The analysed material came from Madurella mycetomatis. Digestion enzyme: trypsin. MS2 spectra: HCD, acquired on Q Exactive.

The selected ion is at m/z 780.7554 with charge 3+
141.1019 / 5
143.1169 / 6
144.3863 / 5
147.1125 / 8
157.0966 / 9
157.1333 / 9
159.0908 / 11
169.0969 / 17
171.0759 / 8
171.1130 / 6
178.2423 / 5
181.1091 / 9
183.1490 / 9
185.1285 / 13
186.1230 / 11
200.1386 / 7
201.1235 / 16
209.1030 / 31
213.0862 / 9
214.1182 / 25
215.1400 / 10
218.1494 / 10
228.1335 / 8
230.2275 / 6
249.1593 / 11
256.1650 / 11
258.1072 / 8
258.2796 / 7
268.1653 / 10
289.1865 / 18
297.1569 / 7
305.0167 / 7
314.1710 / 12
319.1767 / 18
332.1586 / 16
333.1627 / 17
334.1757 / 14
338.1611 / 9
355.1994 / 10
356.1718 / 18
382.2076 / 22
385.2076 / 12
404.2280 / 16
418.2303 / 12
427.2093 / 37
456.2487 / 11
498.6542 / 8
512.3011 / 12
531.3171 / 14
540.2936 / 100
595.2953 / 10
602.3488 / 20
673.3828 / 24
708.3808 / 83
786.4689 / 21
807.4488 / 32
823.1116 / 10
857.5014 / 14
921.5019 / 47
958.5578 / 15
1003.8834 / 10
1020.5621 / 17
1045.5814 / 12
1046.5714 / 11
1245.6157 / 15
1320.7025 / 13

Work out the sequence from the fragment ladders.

For the precursor at m/z 780.7554 in charge state 3+, the neutral mass is 2339.244 Da.

Reading the y ions from the C-terminus, with water plus a proton (19.018) as the start:
y1 147.1125: +128.0947 = K
y2 218.1494: +71.0369 = A
y3 289.1865: +71.0371 = A
y4 418.2303: +129.0438 = E
y5 531.3171: +113.0868 = L/I
y6 602.3488: +71.0317 = A
y7 673.3828: +71.0340 = A
y8 786.4689: +113.0861 = L/I
y9 857.5014: +71.0325 = A
y10 958.5578: +101.0564 = T
y11 1045.5814: +87.0236 = S
y? 1320.7025: +275.1211 = a gap that may be F + Q, or K + M(+15.99) (this step gives no order)
Last y ion to whole peptide (MH+): 1019.55 = an unresolved gap

b series, read from the N-terminus, starting from a proton (1.007):
b2 209.1030: +208.0957 = a gap that may be A + H (this step gives no order)
b3 356.1718: +147.0688 = F
b4 427.2093: +71.0375 = A
b5 540.2936: +113.0843 = L/I
b7 708.3808: +168.0872 = a gap that may be A + P (this step gives no order)
b8 807.4488: +99.0680 = V
b9 921.5019: +114.0531 = N
b10 1020.5621: +99.0602 = V

The steps fix [208.0957 Da]FAL[168.0872 Da]VNV[275.1211 Da]STALAALEAAK, where a mass stands for residues that they leave open. Each L may be isoleucine.

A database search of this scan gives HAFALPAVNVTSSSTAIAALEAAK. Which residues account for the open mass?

208.0957 = HA (calculated 208.096)
168.0872 = PA (calculated 168.090)
275.1211 = TSS (calculated 275.112)
Whole peptide: calculated 2339.249 Da, measured 2339.244.

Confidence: 0.99
Explained peaks: PA-CO internal at 141.1019, AV-CO internal at 143.1169, y1 at 147.1125, AL-CO internal at 157.1333, PA internal at 169.0969, AV internal at 171.1130, a2 at 181.1091, AL internal at 185.1285, VN-CO internal at 186.1230, y2-H2O at 200.1386, y2-NH3 at 201.1235, b2 at 209.1030, VN internal at 214.1182, y2 at 218.1494, AIA internal at 256.1650, PAV internal at 268.1653, y3 at 289.1865, ALE internal at 314.1710, b6++ at 319.1767, b3-H2O at 338.1611, b3 at 356.1718, PAVN internal at 382.2076, AALE internal at 385.2076, b8++ at 404.2280, y4 at 418.2303, b4 at 427.2093, a5 at 512.3011, y5 at 531.3171, b5 at 540.2936, y6 at 602.3488, y7 at 673.3828, b7 at 708.3808, y8 at 786.4689, b8 at 807.4488, y9 at 857.5014, b9 at 921.5019, y10 at 958.5578, b10 at 1020.5621, y11 at 1045.5814, y14 at 1320.7025